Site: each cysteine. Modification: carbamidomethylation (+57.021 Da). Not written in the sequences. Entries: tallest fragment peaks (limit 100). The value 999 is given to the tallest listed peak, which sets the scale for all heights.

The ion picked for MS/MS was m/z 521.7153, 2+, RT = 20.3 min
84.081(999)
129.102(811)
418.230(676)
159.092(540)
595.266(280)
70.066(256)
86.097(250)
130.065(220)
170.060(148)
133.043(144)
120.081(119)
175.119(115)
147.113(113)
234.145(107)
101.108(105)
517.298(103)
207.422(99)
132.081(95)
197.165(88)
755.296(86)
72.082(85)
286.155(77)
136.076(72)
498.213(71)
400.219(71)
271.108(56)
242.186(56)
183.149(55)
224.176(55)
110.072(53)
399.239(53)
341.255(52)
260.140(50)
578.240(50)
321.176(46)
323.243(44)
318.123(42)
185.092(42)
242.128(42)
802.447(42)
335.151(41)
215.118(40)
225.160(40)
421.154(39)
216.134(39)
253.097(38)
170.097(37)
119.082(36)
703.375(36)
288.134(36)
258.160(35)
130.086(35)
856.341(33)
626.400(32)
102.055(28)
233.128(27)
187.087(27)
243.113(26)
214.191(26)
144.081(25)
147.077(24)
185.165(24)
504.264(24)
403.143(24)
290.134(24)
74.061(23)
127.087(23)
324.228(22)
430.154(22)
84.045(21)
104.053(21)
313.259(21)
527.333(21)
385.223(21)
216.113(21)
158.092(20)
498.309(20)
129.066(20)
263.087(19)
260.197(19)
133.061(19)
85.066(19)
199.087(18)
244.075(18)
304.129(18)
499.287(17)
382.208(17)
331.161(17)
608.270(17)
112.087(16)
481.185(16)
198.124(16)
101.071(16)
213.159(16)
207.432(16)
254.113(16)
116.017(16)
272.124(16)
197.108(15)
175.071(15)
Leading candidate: WTCPYCR
Reliability: 0.99
Other candidates: -
Modified residues: only the fixed ones
Molecular formula: C45H63N13O12S2
Monoisotopic mass: 1041.4161 Da
Precursor error: -0.0 ppm
Matched intensity: 25%
Cleavages seen: 6 of 6
Observed mass: 1041.416 Da
Order not shown by the fragments: none
Ion assignments:
  175.119 y1
  335.151 y2
  498.213 y3
  595.266 y4
  755.296 y5
  856.341 y6
  288.134 b2
  158.092 y1-NH3
  318.123 y2-NH3
  481.185 y3-NH3
  578.240 y4-NH3
  430.154 b3-H2O
  260.140 a2
  421.154 internal CPY
  70.066 P immonium
  74.061 T immonium
  112.087 R-NH3 immonium
  133.043 C(cam) immonium
  136.076 Y immonium
  159.092 W immonium
Another precursor seems to contribute: KLVWVPSSK, charge 2, m/z 522.32; its peaks: y1 147.113, y2 234.145, b2 242.186, y3 321.176, b3 341.255, y4 418.230, y5 517.298, b4 527.333, b5 626.400, y6 703.375, y7 802.447

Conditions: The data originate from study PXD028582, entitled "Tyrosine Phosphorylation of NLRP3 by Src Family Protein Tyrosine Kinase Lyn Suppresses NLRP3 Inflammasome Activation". The sample is from Mus musculus. Enzyme: trypsin. Acquisition instrument: Q Exactive HF.